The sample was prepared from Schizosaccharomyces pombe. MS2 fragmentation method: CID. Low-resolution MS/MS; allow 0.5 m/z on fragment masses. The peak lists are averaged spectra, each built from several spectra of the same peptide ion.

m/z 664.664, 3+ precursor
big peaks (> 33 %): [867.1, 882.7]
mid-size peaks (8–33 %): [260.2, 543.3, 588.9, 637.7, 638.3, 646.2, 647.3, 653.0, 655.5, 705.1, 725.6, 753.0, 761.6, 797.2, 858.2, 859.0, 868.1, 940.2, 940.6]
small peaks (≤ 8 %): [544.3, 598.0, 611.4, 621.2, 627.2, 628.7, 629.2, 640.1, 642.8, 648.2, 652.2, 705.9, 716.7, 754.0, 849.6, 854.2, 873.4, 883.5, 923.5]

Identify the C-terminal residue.
Lysine, written K.

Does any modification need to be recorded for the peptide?
None to report.

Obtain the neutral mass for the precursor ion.
1990.970 Da, obtained as 3 × (m/z − 1.00728).

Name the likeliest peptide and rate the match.
IDGNAIDVHNERDPADIK (almost certain, 99%)

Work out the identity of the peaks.
260.2 (y2); 543.3 (y5); 544.3 (y5 13C); 588.9 (y16 3+ or y10-H2O 2+); 598.0 (y10 2+); 627.2 (y17 3+); 638.3 (y11-H2O 2+); 647.3 (y11 2+); 705.1 (y12 2+); 725.6 (b13 2+); 761.6 (y13 2+); 797.2 (y14 2+); 854.2 (y15 2+); 858.2 (b16-H2O 2+); 867.1 (b16 2+); 873.4 (y16-H2O 2+); 882.7 (y16 2+); 923.5 (b17 2+); 940.2 (y17 2+)

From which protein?
Glyceraldehyde-3-phosphate dehydrogenase 1 (tdh1, P78958), residues 69 to 86.

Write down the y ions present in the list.
y2, y5, y10, y11, y12, y13, y14, y15, y16 and y17.

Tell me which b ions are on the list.
b13, b16 and b17.